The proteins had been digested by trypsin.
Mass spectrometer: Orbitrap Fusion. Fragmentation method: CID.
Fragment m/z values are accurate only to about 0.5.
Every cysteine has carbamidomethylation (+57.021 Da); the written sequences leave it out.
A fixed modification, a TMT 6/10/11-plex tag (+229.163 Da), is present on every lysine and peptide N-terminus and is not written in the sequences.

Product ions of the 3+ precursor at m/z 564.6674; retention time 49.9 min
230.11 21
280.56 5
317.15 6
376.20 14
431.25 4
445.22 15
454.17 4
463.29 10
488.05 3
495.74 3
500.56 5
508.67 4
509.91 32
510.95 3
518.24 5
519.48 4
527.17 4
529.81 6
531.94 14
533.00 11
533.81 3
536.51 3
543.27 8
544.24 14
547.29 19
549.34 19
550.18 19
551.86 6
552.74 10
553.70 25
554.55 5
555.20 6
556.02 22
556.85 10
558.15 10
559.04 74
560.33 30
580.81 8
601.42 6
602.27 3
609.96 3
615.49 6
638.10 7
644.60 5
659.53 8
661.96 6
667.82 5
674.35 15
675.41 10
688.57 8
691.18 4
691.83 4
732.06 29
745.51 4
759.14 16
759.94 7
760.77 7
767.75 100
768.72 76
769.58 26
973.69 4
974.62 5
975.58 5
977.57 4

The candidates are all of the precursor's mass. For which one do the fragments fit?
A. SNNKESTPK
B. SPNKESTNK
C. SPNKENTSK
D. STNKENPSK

STNKENPSK, candidate D. Matching the b and y ions to the spectrum gives 5 for A, 4 for B, 5 for C and 13 for D.

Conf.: 99%
Marked peaks: 317.15 = b1, 376.20 = y1, 445.22 = b4 2+ or y2-H2O, 463.29 = y2, 509.91 = b5 2+, 543.27 = y3-NH3, 560.33 = y3, 580.81 = y6 2+, 615.49 = b7 2+, 674.35 = y4, 688.57 = y8 2+